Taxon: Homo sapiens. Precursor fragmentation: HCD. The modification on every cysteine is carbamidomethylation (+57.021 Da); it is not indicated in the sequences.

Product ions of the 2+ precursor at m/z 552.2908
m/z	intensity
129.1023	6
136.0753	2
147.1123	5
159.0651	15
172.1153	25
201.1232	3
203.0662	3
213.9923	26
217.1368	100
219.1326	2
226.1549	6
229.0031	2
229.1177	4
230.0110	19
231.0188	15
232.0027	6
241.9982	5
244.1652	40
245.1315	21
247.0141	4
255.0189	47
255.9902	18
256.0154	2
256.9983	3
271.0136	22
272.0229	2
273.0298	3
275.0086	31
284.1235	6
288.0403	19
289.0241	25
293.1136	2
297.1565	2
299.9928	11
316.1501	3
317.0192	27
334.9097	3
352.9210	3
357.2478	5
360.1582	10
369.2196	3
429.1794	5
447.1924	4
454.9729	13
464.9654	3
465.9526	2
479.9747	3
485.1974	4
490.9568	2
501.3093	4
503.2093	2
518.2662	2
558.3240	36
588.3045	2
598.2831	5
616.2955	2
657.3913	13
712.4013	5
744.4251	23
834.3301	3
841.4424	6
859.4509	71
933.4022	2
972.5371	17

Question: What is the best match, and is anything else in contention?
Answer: MLDSVGGSLPK, probability 0.99

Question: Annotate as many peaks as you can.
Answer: a2 at 217.14 | y9 at 859.45 | y2 at 244.17 | y6 at 558.32 | y8 at 744.43 | b2 at 245.13 | y10 at 972.54 | y7 at 657.39 | b3 at 360.16 | y2-H2O at 226.15 | y1-H2O at 129.10 | y9-H2O at 841.44 | b4-H2O at 429.18 | y3 at 357.25 | y1 at 147.11 | internal LD at 229.12 | b4 at 447.19 | internal DS at 203.07 | internal LDS at 316.15 | internal SL at 201.12

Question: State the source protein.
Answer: Mitogen-activated protein kinase kinase kinase 4 (MAP3K4, Q9Y6R4), residues 166 to 176.

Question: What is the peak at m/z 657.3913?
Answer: The peak at m/z 657.3913 belongs to y7, i.e. the last 7 residues (VGGSLPK), charge 1+.

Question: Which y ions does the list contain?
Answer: y1, y2, y3, y6, y7, y8, y9 and y10.